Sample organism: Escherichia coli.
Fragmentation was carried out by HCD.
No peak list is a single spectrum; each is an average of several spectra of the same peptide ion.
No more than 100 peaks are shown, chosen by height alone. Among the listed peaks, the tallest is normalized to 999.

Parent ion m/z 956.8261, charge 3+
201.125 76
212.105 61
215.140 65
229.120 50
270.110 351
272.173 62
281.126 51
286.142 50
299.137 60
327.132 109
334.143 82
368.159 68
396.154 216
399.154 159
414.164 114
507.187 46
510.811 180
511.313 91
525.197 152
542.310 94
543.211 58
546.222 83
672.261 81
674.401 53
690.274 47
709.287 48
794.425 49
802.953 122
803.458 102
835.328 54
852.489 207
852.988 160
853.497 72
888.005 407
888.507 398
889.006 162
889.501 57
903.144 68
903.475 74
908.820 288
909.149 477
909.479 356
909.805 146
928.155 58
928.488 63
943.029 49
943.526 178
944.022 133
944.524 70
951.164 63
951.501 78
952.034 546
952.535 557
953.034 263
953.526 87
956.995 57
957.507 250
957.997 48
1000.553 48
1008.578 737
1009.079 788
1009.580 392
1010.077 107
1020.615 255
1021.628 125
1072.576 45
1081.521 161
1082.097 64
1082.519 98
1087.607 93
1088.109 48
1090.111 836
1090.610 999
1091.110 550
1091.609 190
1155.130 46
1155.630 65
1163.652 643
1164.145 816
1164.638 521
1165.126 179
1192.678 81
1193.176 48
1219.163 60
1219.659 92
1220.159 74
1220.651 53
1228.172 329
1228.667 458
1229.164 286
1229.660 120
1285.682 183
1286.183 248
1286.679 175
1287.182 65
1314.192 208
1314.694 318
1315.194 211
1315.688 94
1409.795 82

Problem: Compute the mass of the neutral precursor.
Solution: From (m/z − 1.00728) × 3 we get 2867.456 Da.

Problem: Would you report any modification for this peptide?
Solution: No, nothing to report.

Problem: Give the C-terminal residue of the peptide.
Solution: Arginine, i.e. R.

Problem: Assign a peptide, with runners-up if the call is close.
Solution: SGPGDEFYLQAVQELVDSALAHRIPR
Match confidence: 0.99

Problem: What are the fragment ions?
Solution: [(272.173, "y2"), (1020.615, "y9"), (510.811, "y9++"), (674.401, "y12++"), (802.953, "y14++"), (852.489, "y15++"), (888.005, "y16++"), (952.034, "y17++"), (1008.578, "y18++"), (1090.111, "y19++"), (1163.652, "y20++"), (1228.172, "y21++"), (1285.682, "y22++"), (1314.192, "y23++"), (908.820, "y24+++"), (299.137, "b4"), (414.164, "b5"), (543.211, "b6"), (690.274, "b7"), (943.029, "y17-H2O++"), (943.526, "y17-NH3++"), (1155.130, "y20-NH3++"), (1219.163, "y21-H2O++"), (281.126, "b4-H2O"), (396.154, "b5-H2O"), (525.197, "b6-H2O"), (672.261, "b7-H2O"), (835.328, "b8-H2O"), (212.105, "int(GPG)"), (270.110, "int(PGD)"), (327.132, "int(GPGD)"), (399.154, "int(PGDE)"), (546.222, "int(PGDEF)"), (709.287, "int(PGDEFY)"), (511.313, "y9++ M+1"), (803.458, "y14++ M+1"), (852.988, "y15++ M+1"), (853.497, "y15++ M+2"), (888.507, "y16++ M+1"), (889.006, "y16++ M+2"), (889.501, "y16++ M+3"), (909.149, "y24+++ M+1"), (909.479, "y24+++ M+2"), (909.805, "y24+++ M+3"), (944.022, "y17-NH3++ M+1"), (944.524, "y17-NH3++ M+2"), (952.535, "y17++ M+1"), (953.034, "y17++ M+2"), (953.526, "y17++ M+3"), (1009.079, "y18++ M+1"), (1009.580, "y18++ M+2"), (1010.077, "y18++ M+3"), (1021.628, "y9 M+1"), (1090.610, "y19++ M+1"), (1091.110, "y19++ M+2"), (1091.609, "y19++ M+3"), (1155.630, "y20-NH3++ M+1"), (1164.145, "y20++ M+1"), (1164.638, "y20++ M+2"), (1165.126, "y20++ M+3"), (1219.659, "y21-H2O++ M+1"), (1220.159, "y21-H2O++ M+2"), (1220.651, "y21-H2O++ M+3"), (1228.667, "y21++ M+1"), (1229.164, "y21++ M+2"), (1229.660, "y21++ M+3"), (1286.183, "y22++ M+1"), (1286.679, "y22++ M+2"), (1287.182, "y22++ M+3"), (1314.694, "y23++ M+1"), (1315.194, "y23++ M+2"), (1315.688, "y23++ M+3")]